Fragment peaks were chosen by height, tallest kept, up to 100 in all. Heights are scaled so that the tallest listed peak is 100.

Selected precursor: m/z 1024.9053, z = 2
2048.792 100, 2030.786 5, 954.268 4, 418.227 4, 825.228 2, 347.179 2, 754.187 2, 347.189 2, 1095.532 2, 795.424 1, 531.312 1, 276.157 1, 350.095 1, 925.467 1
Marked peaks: y2 +EK = 276.16; y3 +A = 347.19; y4 +A = 418.23; y5 +I = 531.31; y7 +YT = 795.42; y10 +GNE = 1095.53; b6 = 754.19; b7 +A = 825.23; b8 +E = 954.27; a3 = 350.10; parent = 2048.79
Ranking:
1. C[Carbamidomethyl]GC[Carbamidomethyl]C[Carbamidomethyl]TDAEGNEYTIAAEK: 90%
Chemical formula: C80H125N23O34S3 | Intensity explained: 94% | Precursor neutral mass: 2047.796 Da

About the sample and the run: Species: Akkermansia muciniphila ATCC BAA-835. Conditions of this sample: strain: ATCC BAA-835; treatment: monoculture; medium: BHI base medium; material: cell pellet; time: 24 h. Proteins were digested with trypsin. The spectra were recorded on timsTOF Pro.